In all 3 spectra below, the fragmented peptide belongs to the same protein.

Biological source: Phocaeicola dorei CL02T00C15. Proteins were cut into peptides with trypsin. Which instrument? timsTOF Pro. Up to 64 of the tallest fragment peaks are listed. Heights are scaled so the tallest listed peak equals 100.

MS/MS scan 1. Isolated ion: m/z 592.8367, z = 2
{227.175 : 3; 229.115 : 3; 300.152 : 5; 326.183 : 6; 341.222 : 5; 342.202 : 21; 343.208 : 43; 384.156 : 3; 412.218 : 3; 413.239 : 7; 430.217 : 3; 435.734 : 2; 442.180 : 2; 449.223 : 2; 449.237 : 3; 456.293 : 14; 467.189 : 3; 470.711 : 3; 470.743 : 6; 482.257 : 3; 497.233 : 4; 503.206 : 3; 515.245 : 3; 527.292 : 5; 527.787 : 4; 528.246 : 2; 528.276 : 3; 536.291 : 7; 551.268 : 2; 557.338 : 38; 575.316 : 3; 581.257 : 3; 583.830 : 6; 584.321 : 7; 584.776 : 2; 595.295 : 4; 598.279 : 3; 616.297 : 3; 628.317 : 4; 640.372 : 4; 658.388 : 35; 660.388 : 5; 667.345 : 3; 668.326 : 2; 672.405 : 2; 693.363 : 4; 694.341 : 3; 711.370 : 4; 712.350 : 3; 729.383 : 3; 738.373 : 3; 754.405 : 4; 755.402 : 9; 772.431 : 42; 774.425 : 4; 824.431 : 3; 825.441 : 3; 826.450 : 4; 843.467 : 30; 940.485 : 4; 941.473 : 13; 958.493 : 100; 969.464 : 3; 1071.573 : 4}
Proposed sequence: LIDANTTIPAR
Match confidence: high
Runners-up: none
Identified fragments: 227.18 is b2, 300.15 is internal IDA, 326.18 is y3-NH3, 342.20 is b3, 343.21 is y3, 413.24 is b4, 456.29 is y4, 470.74 is y9-H2O 2+, 536.29 is y10 2+, 557.34 is y5, 583.83 is p-H2O 2+, 584.32 is p-NH3 2+, 640.37 is y6-H2O, 658.39 is y6, 711.37 is b7-H2O, 712.35 is b7-NH3, 729.38 is b7, 755.40 is y7-NH3, 772.43 is y7, 825.44 is b8-NH3, 843.47 is y8, 940.49 is y9-H2O, 941.47 is y9-NH3, 958.49 is y9, 1071.57 is y10

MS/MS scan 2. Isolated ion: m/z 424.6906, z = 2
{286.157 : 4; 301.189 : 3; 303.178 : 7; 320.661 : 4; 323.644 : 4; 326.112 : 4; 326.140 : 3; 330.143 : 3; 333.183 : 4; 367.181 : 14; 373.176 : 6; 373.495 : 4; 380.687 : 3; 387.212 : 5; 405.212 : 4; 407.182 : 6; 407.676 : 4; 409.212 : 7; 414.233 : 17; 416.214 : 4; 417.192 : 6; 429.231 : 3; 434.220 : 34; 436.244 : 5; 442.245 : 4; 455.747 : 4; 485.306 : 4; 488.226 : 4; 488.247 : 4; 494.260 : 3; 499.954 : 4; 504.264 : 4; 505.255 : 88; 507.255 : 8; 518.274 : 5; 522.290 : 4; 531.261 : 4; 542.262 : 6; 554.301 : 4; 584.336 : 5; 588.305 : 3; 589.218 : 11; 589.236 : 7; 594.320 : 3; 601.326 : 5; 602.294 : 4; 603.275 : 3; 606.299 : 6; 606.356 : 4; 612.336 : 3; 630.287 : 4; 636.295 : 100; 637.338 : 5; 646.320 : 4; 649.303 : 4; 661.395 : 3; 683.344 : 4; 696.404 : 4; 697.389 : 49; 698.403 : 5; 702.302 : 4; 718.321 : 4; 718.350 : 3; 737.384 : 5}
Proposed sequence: DPMAMQR
Match confidence: high
Runners-up: none
Identified fragments: 303.18 is y2, 367.18 is y6 2+, 417.19 is y3-NH3, 434.22 is y3, 488.23 is y4-NH3, 505.26 is y4, 636.30 is y5

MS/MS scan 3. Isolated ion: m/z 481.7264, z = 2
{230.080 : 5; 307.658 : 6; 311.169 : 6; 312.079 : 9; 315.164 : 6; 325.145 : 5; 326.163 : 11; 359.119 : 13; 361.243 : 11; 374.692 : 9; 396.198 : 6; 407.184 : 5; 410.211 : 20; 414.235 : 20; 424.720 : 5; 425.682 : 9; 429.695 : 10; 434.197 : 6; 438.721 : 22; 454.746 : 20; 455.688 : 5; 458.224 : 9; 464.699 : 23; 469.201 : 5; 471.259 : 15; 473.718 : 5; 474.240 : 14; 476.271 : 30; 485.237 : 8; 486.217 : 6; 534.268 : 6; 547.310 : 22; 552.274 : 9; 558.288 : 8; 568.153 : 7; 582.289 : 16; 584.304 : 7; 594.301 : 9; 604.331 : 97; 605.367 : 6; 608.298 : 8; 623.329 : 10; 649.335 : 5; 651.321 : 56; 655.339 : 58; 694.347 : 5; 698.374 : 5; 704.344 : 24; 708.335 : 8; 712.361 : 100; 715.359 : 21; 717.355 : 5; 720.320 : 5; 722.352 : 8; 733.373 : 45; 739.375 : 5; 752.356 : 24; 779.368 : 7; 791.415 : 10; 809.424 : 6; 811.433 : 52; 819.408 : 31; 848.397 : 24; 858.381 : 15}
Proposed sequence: NDEGADLTK
Match confidence: high
Runners-up: none
Identified fragments: 230.08 is b2, 359.12 is b3, 361.24 is y3, 476.27 is y4, 547.31 is y5, 604.33 is y6, 715.36 is y7-H2O, 733.37 is y7, 848.40 is y8

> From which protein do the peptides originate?
Chaperone protein DnaK (dnaK, A0A076IPJ1).

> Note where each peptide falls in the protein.
NDEGADLTK (240-248), DPMAMQR (249-255), LIDANTTIPAR (405-415).

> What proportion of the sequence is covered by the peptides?
27 of its 639 residues (4%).